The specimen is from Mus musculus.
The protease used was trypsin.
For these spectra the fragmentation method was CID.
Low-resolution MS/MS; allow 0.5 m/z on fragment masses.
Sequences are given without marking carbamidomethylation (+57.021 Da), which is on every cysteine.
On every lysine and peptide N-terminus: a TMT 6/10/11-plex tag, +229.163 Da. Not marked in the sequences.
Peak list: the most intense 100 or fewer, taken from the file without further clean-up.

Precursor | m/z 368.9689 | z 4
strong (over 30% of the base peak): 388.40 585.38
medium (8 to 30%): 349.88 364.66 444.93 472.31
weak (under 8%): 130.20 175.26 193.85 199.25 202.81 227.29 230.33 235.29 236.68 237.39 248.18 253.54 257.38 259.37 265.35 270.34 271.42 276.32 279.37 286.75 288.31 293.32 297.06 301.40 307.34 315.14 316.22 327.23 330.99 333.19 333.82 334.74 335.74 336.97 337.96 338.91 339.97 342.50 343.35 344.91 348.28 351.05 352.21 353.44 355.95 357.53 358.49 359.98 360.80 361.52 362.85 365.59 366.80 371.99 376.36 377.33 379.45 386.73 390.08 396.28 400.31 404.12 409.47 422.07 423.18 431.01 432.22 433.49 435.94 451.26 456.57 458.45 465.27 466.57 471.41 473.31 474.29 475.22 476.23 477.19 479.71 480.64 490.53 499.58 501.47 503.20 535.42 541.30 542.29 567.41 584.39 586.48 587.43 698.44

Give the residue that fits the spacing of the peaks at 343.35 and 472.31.
Here the gap is 128.96, a match for glutamate (E) with its residue mass of 129.04.

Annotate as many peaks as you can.
541.30 = y4 | 339.97 = y5++ +H | 388.40 = y6++ +P | 444.93 = y7++ +L | 501.47 = y8++ +I | 343.35 = b1 +L | 472.31 = b2 +E | 585.38 = b3 +I | 349.88 = b4++ +L | 364.66 = parent-H2O++++ | 473.31 = b2 isotope | 542.29 = y4 isotope | 586.48 = b3 isotope

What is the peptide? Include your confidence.
1) LEILPHHQTR, 99%